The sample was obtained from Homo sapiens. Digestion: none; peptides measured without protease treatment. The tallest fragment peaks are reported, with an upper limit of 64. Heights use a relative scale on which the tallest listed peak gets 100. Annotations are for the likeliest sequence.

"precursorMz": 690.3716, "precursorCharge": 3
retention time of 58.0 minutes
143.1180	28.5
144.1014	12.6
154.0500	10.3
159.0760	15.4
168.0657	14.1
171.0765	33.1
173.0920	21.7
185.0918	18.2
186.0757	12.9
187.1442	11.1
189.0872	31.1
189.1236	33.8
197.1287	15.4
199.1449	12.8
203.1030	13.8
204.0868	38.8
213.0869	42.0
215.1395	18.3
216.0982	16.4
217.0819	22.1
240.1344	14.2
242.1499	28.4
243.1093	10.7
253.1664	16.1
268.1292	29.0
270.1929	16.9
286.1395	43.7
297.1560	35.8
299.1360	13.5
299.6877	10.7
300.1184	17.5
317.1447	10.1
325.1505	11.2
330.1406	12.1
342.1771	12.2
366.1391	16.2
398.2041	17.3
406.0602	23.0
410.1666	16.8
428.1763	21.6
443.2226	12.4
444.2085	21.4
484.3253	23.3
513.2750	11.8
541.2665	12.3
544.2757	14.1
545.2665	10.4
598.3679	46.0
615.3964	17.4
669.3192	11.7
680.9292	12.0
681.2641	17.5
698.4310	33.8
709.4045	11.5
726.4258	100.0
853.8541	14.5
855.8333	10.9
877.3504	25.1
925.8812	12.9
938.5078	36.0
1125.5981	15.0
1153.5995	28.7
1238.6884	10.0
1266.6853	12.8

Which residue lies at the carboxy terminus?
L/I (leucine or isoleucine).

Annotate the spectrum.
- y2, 189.1236
- b2, 270.1929
- b4, 484.3253
- b5, 598.3679
- b5(2+), 299.6877
- b6, 726.4258
- b8, 938.5078
- b9(2+), 513.2750
- b10, 1153.5995
- b11, 1266.6853
- y3-NH3, 286.1395
- y4-H2O, 342.1771
- y5-H2O, 443.2226
- y5-NH3, 444.2085
- y6-H2O, 544.2757
- b2-NH3, 253.1664
- b6-NH3, 709.4045
- a6, 698.4310
- a10, 1125.5981
- a11, 1238.6884
- int PDS, 300.1184
- int TGNG, 330.1406
- int QPDS, 428.1763
- int PDSQL, 541.2665
- int PDSQLQ, 669.3192

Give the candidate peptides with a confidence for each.
1. LRTLNQPDSQLQLTTGNGL - near certain

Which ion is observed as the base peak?
The ion b6 accounts for m/z 726.4258: the first 6 residues (LRTLNQ), charge 1+.